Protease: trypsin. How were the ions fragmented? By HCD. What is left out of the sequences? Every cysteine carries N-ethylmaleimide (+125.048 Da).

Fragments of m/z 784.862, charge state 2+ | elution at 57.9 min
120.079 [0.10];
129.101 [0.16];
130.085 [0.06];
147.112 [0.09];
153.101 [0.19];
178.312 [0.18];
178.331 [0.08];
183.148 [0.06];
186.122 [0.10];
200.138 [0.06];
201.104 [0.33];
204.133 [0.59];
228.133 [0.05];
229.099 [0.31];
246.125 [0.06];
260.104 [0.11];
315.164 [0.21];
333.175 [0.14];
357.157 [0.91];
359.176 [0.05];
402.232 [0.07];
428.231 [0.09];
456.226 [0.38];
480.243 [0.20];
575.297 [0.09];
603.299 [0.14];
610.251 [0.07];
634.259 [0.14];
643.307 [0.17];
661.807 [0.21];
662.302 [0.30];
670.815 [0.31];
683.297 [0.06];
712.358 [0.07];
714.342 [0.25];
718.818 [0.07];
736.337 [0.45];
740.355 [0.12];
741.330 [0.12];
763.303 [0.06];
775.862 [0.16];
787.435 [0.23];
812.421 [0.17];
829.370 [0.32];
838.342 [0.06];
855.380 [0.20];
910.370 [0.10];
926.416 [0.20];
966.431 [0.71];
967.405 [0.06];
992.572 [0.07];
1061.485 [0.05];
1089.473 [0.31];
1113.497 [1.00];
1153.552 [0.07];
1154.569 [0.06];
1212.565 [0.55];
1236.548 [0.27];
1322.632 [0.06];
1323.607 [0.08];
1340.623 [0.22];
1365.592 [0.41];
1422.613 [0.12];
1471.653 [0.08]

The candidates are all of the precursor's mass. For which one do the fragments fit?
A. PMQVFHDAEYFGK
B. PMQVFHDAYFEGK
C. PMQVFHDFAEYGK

Best fit: B
Number of matched b and y ions: 22 for A, 26 for B and 20 for C.

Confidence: 0.99
Explained peaks: 147.112 -> y1, 204.133 -> y2, 333.175 -> y3, 480.243 -> y4, 643.307 -> y5, 714.342 -> y6, 829.370 -> y7, 966.431 -> y8, 1113.497 -> y9, 1212.565 -> y10, 1340.623 -> y11, 670.815 -> y11^2, 1471.653 -> y12, 736.337 -> y12^2, 229.099 -> b2, 357.157 -> b3, 456.226 -> b4, 603.299 -> b5, 740.355 -> b6, 855.380 -> b7, 926.416 -> b8, 1089.473 -> b9, 1236.548 -> b10, 1365.592 -> b11, 683.297 -> b11^2, 1422.613 -> b12, 129.101 -> y1-H2O, 130.085 -> y1-NH3, 186.122 -> y2-H2O, 315.164 -> y3-H2O, 1323.607 -> y11-NH3, 661.807 -> y11-H2O^2, 662.302 -> y11-NH3^2, 201.104 -> a2, 428.231 -> a4, 575.297 -> a5, 712.358 -> a6, 1061.485 -> a9, 775.862 -> precursor-H2O^2, 200.138 -> internal QV-CO, 228.133 -> internal QV, 260.104 -> internal MQ, 359.176 -> internal MQV, 120.079 -> F immonium